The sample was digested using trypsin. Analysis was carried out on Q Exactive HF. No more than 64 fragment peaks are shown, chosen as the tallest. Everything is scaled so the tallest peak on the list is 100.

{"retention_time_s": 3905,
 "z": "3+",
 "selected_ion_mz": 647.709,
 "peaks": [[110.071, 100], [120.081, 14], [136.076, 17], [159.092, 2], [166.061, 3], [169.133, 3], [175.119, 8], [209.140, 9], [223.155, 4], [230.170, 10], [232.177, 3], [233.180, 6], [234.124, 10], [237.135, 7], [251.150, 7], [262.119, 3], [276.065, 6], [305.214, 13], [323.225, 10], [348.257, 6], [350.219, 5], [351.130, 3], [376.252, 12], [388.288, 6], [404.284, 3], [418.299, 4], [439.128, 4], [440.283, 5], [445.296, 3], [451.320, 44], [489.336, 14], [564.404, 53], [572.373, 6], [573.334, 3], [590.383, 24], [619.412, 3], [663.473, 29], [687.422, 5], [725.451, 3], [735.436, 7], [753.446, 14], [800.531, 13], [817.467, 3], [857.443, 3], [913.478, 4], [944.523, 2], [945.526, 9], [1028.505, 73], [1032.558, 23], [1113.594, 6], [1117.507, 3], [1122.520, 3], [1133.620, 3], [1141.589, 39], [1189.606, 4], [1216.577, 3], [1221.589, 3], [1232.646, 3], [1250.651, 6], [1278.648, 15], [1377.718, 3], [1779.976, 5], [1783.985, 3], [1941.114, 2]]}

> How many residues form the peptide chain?
The peptide has 11 residues.

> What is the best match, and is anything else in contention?
(tmtpro)-ALTYC(cam)DLHVIK(tmtpro) - 99%

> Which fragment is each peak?
- y1, 451.320
- y2, 564.404
- y3, 663.473
- y4, 800.531
- b1, 376.252
- b2, 489.336
- b3, 590.383
- b4, 753.446
- b5, 913.478
- b6, 1028.505
- b7, 1141.589
- b8, 1278.648
- b9, 1377.718
- b3-H2O, 572.373
- b4-H2O, 735.436
- a1, 348.257
- a4, 725.451
- a7, 1113.594
- a8, 1250.651
- p, 1941.114
- HV-CO internal, 209.140
- LH-CO internal, 223.155
- HV internal, 237.135
- LH internal, 251.150
- C(cam)D internal, 276.065
- LHV internal, 350.219
- YC(cam)D internal, 439.128
- immonium H, 110.071
- immonium Y, 136.076
- intact tag, 305.214

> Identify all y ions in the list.
y1, y2, y3 and y4.